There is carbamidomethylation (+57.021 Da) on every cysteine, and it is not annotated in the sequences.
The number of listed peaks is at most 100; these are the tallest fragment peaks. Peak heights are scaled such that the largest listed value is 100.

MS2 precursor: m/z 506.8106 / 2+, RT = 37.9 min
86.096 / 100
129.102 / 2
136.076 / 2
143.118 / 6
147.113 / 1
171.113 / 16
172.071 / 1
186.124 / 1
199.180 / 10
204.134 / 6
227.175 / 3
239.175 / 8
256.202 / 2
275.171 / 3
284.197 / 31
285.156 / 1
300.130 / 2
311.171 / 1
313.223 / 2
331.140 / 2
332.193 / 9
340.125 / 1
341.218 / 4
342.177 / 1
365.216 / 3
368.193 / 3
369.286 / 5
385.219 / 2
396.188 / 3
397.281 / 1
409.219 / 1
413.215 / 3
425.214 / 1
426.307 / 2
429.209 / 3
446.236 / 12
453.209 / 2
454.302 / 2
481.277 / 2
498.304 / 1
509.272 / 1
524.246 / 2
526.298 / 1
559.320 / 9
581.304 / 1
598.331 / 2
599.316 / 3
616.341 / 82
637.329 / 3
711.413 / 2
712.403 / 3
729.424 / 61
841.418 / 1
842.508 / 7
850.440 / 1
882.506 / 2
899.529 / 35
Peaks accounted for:
m/z 86.096: imm. L/I
m/z 129.102: y1-H2O
m/z 143.118: a2
m/z 147.113: y1
m/z 171.113: b2
m/z 172.071: internal-NG
m/z 186.124: y2-H2O
m/z 199.180: internal-II-CO
m/z 204.134: y2
m/z 227.175: internal-II
m/z 256.202: a3
m/z 275.171: y3
m/z 284.197: b3
m/z 285.156: internal-GLN
m/z 300.130: internal-NGAG
m/z 332.193: y4
m/z 341.218: internal-GIIG
m/z 342.177: internal-GLNG
m/z 365.216: y8++
m/z 369.286: a4
m/z 397.281: b4
m/z 426.307: a5
m/z 429.209: y5-NH3
m/z 446.236: y5
m/z 454.302: b5
m/z 559.320: y6
m/z 599.316: y7-NH3
m/z 616.341: y7
m/z 712.403: y8-NH3
m/z 729.424: y8
m/z 842.508: y9
m/z 882.506: y10-NH3
m/z 899.529: y10
Top candidate: IGIIGLNGAGK (very strong, 99%)
Molecular formula: C45H81N13O13
Matched intensity: 90%
Cleavages seen: 10 of 10
Protein: Energy-dependent translational throttle protein EttA (ettA, A0A246EX97)
Location: 41-51
Species: Prevotella intermedia
Measured neutral mass: 1011.607 Da

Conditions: Source species: Prevotella intermedia ATCC 25611 = DSM 20706. The sample: strain: ATCC 25611. The enzyme used for digestion was trypsin. Instrument | Orbitrap Fusion Lumos.